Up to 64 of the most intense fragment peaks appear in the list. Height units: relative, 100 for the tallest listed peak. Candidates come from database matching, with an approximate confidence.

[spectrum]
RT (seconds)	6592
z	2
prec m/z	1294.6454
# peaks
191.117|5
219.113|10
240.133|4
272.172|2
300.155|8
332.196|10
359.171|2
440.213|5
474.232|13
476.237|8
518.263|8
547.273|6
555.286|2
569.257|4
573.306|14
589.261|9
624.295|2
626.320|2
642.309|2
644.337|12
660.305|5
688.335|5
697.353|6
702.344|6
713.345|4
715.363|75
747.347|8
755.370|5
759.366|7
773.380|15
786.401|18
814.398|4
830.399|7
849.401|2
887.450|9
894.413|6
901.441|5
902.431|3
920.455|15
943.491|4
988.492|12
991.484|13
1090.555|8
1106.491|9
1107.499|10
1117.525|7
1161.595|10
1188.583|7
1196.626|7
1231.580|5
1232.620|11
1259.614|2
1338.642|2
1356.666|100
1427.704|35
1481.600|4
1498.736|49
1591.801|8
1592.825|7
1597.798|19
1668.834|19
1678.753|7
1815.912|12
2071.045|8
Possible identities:
* AFLADPSAFAVAAPAAETTAPAAAEEK: 0.99
PTMs: none
Chemical formula: C116H178N28O39
Theoretical neutral mass: 2587.2806 Da
Mass error: -1.7 ppm
Share of listed intensity explained: 79%
Cleavages seen: 19 of 26
Source protein: 60S acidic ribosomal protein P0 (NEMVEDRAFT_v1g237425, A7SQ36)
Protein's organism: Nematostella vectensis
Observed mass: 2587.276 Da
Order not fixed by the main ion series: A1-F2, A4-D5, P6-S7, P21-A22, A24-K27
Fragment assignments: 191.117: a2; 219.113: b2; 240.133: AAP internal; 300.155: LAD internal; 332.196: b3; 440.213: PAAAE internal; 474.232: PSAFA internal; 476.237: y4; 518.263: b5; 547.273: y5; 569.257: PAAAEE internal; 573.306: PSAFAV internal; 697.353: y7-H2O; 702.344: b7; 715.363: y7; 755.370: b8-H2O; 773.380: b8; 786.401: y8; 887.450: y9; 902.431: b9-H2O; 920.455: b9; 988.492: y10; 991.484: b10; 1090.555: b11; 1117.525: y11; 1161.595: b12; 1188.583: y12; 1232.620: b13; 1259.614: y13; 1338.642: y14-H2O; 1356.666: y14; 1427.704: y15; 1498.736: y16; 1597.798: y17; 1668.834: y18; 1815.912: y19; 2071.045: y22

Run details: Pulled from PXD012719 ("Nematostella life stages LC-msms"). Species: Nematostella vectensis. Digested with trypsin. Instrument = Q Exactive; fragmentation = HCD.